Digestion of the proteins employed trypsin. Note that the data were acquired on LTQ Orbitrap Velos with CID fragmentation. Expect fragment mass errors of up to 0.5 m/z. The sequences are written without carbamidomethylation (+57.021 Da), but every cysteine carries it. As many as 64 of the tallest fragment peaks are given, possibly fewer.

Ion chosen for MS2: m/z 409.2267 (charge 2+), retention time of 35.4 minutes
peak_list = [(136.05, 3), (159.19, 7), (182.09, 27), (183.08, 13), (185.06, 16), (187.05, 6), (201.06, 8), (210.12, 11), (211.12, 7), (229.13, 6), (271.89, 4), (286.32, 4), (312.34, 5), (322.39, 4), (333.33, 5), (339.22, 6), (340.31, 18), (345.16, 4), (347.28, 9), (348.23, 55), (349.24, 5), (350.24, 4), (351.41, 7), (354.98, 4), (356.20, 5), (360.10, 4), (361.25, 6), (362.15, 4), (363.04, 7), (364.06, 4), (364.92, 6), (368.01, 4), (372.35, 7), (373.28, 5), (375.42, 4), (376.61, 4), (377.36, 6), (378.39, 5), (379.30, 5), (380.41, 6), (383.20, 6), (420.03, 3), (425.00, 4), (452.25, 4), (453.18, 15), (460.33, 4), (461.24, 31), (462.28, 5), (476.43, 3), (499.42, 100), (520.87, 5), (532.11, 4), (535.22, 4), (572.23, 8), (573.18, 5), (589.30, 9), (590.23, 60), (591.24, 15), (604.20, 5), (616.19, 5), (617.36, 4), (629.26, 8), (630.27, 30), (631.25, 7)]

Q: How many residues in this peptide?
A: Number of residues: 7.

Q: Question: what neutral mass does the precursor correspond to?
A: 816.439 Da. Working: subtract the proton mass 1.00728 from the m/z, then multiply by 2.

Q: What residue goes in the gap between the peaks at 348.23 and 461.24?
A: A difference of 113.01 is observed; it matches leucine or isoleucine (L/I), residue mass 113.08.

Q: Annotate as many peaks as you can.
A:
185.06  y1
201.06  b2
348.23  b3
461.24  b4
340.31  y3-NH3
452.25  y4-H2O
453.18  y4-NH3
462.28  b4 isotope

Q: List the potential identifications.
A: AEFIATR(+10)
Certainty: 98%
Could also be: n/a

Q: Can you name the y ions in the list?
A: y1.

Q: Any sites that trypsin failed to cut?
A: Count: 0.

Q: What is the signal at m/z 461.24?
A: The peak at m/z 461.24 is the ion b4, which here means the first 4 residues (AEFI), charge 1+.

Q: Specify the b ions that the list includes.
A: b2, b3 and b4.